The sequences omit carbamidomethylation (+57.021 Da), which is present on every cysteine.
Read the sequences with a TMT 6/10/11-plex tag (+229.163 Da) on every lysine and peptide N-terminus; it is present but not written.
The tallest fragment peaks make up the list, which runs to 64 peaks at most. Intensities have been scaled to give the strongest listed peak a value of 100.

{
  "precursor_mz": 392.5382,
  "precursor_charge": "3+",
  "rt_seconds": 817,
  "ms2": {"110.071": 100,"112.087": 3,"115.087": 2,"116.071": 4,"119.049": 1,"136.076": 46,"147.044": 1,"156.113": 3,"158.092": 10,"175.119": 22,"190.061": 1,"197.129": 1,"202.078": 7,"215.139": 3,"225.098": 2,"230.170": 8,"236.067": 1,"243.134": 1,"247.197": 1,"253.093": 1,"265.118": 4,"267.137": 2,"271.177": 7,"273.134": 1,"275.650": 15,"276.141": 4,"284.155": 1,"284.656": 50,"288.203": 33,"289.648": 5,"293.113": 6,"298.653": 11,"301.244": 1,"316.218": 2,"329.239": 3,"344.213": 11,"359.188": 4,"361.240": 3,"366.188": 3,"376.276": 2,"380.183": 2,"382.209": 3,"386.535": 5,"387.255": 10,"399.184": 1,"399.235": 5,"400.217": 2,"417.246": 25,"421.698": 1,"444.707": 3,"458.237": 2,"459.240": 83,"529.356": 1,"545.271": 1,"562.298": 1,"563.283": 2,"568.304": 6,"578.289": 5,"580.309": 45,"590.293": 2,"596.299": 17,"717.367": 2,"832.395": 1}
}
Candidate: NDHYELR
Confidence in the match: very strong
Other contenders: none found
PTMs: only the fixed ones; Error: -0.5 ppm; Explained intensity: 79%; Backbone bonds with an ion: 6 of 6; Protein: C-type lysozyme inhibitor domain-containing protein (EU348_04980, A0A411DJL9); Position in protein: 101-107
Labelled peaks:
110.071,H immonium
112.087,R-NH3 immonium
136.076,Y immonium
158.092,y1-NH3
175.119,y1
215.139,internal EL-CO
225.098,internal DH-CO
230.170,tag ion
243.134,internal EL
253.093,internal DH
265.118,internal YE-CO
271.177,y2-NH3
288.203,y2
289.648,b3-H2O^2
293.113,internal YE
298.653,b3^2
316.218,a1
344.213,b1
359.188,y5^2
380.183,b4^2
386.535,prec-H2O^3
399.235,y3-H2O
400.217,y3-NH3
417.246,y3
444.707,b5^2
459.240,b2
562.298,y4-H2O
563.283,y4-NH3
568.304,a3
578.289,b3-H2O
580.309,y4
596.299,b3
717.367,y5
832.395,y6

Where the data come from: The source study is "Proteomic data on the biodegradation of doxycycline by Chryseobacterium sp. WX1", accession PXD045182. Organism: Chryseobacterium sp. P567. The sample: strain: WX1; material: cells; time: 24 h; medium: doxycycline degradation medium. The enzyme used for digestion was trypsin. Instrument: Orbitrap Exploris 480, HCD.